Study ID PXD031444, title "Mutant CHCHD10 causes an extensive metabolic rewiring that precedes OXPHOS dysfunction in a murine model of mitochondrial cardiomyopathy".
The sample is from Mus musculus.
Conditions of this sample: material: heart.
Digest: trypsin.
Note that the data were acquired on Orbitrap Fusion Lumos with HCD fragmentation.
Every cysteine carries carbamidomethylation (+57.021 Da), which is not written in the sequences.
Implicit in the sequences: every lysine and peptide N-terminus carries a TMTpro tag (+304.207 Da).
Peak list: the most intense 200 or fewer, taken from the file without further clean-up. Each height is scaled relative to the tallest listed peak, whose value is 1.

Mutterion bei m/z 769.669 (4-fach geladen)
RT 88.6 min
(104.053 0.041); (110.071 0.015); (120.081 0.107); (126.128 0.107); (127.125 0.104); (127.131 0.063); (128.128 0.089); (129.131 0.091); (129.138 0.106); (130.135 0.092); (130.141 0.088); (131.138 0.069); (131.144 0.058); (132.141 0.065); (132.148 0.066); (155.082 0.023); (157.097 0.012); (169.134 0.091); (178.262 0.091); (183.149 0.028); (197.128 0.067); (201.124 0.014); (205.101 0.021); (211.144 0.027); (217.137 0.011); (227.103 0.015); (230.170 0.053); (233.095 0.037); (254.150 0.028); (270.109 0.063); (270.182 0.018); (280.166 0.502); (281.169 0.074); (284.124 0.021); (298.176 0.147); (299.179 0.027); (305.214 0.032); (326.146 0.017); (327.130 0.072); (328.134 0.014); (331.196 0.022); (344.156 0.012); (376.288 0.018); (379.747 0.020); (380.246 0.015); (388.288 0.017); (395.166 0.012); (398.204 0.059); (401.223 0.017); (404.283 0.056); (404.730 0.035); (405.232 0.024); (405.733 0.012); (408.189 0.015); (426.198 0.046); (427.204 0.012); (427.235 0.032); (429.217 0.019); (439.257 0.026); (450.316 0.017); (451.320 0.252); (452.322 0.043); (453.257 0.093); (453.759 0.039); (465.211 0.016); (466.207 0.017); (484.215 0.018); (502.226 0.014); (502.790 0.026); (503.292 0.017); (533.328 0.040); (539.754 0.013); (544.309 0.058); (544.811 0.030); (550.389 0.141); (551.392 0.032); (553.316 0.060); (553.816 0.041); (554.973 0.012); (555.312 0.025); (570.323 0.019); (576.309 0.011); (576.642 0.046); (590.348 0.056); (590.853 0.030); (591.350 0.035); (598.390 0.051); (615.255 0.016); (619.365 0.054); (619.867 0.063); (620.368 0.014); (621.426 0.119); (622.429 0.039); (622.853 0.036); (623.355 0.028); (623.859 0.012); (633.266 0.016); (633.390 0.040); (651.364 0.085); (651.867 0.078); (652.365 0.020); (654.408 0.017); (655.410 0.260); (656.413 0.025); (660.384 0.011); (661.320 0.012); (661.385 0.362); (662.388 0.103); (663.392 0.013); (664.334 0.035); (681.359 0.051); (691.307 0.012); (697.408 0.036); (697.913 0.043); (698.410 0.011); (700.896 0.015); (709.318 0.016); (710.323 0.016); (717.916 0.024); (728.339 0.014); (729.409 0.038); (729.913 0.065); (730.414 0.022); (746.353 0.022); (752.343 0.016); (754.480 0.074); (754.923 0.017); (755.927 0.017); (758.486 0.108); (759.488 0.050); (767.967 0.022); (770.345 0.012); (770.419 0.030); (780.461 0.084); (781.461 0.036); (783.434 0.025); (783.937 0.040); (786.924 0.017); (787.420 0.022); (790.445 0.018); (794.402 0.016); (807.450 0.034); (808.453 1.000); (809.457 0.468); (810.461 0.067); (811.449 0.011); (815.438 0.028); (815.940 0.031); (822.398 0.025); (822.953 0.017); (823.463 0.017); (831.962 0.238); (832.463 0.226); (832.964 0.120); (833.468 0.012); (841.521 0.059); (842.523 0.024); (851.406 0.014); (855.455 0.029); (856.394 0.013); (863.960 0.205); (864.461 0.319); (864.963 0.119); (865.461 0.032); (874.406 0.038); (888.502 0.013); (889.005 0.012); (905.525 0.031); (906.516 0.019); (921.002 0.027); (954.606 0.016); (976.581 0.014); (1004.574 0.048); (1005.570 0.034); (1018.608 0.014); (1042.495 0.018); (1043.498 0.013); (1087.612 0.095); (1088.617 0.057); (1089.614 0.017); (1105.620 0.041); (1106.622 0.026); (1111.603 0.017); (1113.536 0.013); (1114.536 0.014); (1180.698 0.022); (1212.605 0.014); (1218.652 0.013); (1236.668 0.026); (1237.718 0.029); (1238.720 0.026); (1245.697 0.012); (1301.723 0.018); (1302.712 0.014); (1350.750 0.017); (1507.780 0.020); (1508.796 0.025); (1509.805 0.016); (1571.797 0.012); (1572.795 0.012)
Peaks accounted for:
y1: 451.320
y2: 550.389
y3: 621.426
y4: 758.486
y4^2: 379.747
y5: 905.525
y6: 1018.608
y8^2: 622.853
y9: 1301.723
y9^2: 651.364
y10^2: 700.896
y11^2: 729.409
y12^2: 786.924
y13^2: 815.438
y14^2: 863.960
y14^3: 576.309
b1: 404.283
b2: 533.328
b3: 590.348
b4: 661.385
b5: 808.453
b7: 1004.574
b8: 1105.620
b9: 1236.668
y5-CH4SO: 841.521
y5-NH3: 888.502
y6-CH4SO: 954.606
y8-CH4SO: 1180.698
y8-CH4SO^2: 590.853
y9-CH4SO: 1237.718
y9-CH4SO^2: 619.365
y11-CH4SO^2: 697.408
y12-CH4SO^2: 754.923
y13-CH4SO^2: 783.434
y14-CH4SO^2: 831.962
y14-NH3^2: 855.455
b5-H2O: 790.445
b8-H2O: 1087.612
b9-H2O: 1218.652
a1: 376.288
a4: 633.390
a5: 780.461
a7: 976.581
PG internal: 155.082
GV internal: 157.097
PV-CO internal: 169.134
LP-CO internal: 183.149
PV internal: 197.128
VT internal: 201.124
TM-CO internal: 205.101
LP internal: 211.144
PE internal: 227.103
TM internal: 233.095
VGP internal: 254.150
PGD internal: 270.109
PVT-H2O internal: 280.166
GPE internal: 284.124
PVT internal: 298.176
PGDG internal: 327.130
PGDGV internal: 426.198
PVTM internal: 429.217
M immonium: 104.053
H immonium: 110.071
F immonium: 120.081
tag ion: 305.214
reporter ion: 126.128
reporter ion: 127.125
reporter ion: 127.131
reporter ion: 128.128
reporter ion: 129.131
reporter ion: 129.138
reporter ion: 130.135
reporter ion: 130.141
reporter ion: 131.138
reporter ion: 131.144
reporter ion: 132.141
reporter ion: 132.148
PVT-H2O internal+i: 281.169
PVT internal+i: 299.179
PGDG internal+i: 328.134
y4^2+i: 380.246
PGDGV internal+i: 427.204
y1+i: 452.322
y2+i: 551.392
y8-CH4SO^2+i: 591.350
y9-CH4SO^2+i: 619.867
y9-CH4SO^2+2i: 620.368
y3+i: 622.429
y8^2+i: 623.355
y8^2+2i: 623.859
y9^2+i: 651.867
y9^2+2i: 652.365
b4+i: 662.388
b4+2i: 663.392
y11-CH4SO^2+i: 697.913
y11-CH4SO^2+2i: 698.410
y11^2+i: 729.913
y11^2+2i: 730.414
y4+i: 759.488
a5+i: 781.461
y13-CH4SO^2+i: 783.937
y12^2+i: 787.420
b5+i: 809.457
b5+2i: 810.461
y13^2+i: 815.940
y14-CH4SO^2+i: 832.463
y14-CH4SO^2+2i: 832.964
y14-CH4SO^2+3i: 833.468
y5-CH4SO+i: 842.523
y14^2+i: 864.461
y14^2+2i: 864.963
y14^2+3i: 865.461
b7+i: 1005.570
b8-H2O+i: 1088.617
b8-H2O+2i: 1089.614
b8+i: 1106.622
y9-CH4SO+i: 1238.720
Proposed sequence: VEGAFPVTMLPGDGVGPELM(ox)HAVK [99%]
Molecular formula: C126[13C]14H225N29[15N]4O39S2 | Calculated mass: 3074.6430 Da | Bonds covered: 21 of 23 | Source protein: Isocitrate dehydrogenase [NAD] subunit, mitochondrial (Idh3b, Q91VA7) | Residues: 44-67 | Stretches of unproven order: P6-V7, P17-E18